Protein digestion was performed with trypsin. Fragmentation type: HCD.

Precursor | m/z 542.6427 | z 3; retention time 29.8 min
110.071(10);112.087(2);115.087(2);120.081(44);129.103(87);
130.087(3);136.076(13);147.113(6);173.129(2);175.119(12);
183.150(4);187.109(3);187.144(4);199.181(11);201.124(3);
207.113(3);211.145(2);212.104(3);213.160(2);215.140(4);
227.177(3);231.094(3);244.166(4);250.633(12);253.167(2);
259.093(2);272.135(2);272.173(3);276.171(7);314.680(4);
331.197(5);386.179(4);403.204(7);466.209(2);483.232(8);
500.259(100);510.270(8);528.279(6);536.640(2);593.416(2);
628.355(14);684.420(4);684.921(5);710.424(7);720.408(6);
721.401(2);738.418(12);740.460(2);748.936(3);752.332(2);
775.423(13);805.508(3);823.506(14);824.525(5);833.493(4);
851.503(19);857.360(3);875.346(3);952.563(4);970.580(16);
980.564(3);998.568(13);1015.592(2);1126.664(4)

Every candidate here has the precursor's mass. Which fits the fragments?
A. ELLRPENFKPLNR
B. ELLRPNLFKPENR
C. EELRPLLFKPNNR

Answer: C

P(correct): 99%
Assigned peaks: y4 500.26; F immonium 120.08; b7 851.50; a8 970.58; y5 628.36; a7 823.51; b8 998.57; y6 775.42; b6 738.42; y4²⁺ 250.63; y1 175.12; int LL-CO 199.18; y4-NH3 483.23; b4-H2O 510.27; int FK 276.17; a6 710.42; y3 403.20; b4 528.28; b6-H2O 720.41; y11²⁺+i 684.92; y5²⁺ 314.68; int PL-CO 183.15; b7-H2O 833.49; y11²⁺ 684.42; y3-NH3 386.18; b9 1126.66; b8-H2O 980.56; y12²⁺ 748.94; int LL 227.18; int PN 212.10; R-NH3 immonium 112.09; y2-NH3 272.14; int PL 211.15; b2 259.09; precursor-H2O³⁺ 536.64